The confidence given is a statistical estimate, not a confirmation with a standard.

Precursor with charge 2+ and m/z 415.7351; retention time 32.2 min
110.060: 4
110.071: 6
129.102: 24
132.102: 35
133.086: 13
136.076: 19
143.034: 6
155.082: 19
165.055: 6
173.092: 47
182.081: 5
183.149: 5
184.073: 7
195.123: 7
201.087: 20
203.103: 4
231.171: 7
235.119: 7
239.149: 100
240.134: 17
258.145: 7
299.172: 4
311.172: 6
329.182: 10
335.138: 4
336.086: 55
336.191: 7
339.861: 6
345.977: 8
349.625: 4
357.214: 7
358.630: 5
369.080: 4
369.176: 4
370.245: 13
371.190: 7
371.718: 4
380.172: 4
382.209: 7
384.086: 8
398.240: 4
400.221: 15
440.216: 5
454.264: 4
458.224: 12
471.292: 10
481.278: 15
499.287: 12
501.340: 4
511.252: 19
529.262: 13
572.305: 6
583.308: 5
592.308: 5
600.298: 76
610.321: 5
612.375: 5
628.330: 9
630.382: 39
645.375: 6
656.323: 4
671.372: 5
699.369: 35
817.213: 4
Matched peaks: y_1 132.102, a_2 173.092, b_2 201.087, y_2 231.171, int EKA-H2O 311.172, int EKA 329.182, int KAAV 370.245, int EKAA 400.221, b_4-H2O 440.216, b_4 458.224, y_5 501.340, b_5-H2O 511.252, b_5 529.262, a_6 572.305, b_6 600.298, y_6-H2O 612.375, y_6 630.382, a_7 671.372, b_7 699.369
Plausible peptides:
- AEEKAAVL	secure, 98%
Mods: none
Elemental formula: C36H63N9O13
Calculated mass: 829.4545 Da
Matched intensity: 44%
From protein: Myosin-14 (MYH14, Q7Z406)
Residues: 1475-1482
Observed mass: 829.456 Da

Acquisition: Source organism: Homo sapiens. The sample: material: primary tumor tissue (large intestine); clinical group: colorectal adenocarcinoma; extract: HLA class I peptides (W6/32 immunoprecipitation). Was there a digestion step? No, the peptides were measured without protease treatment. Run on Orbitrap Ascend.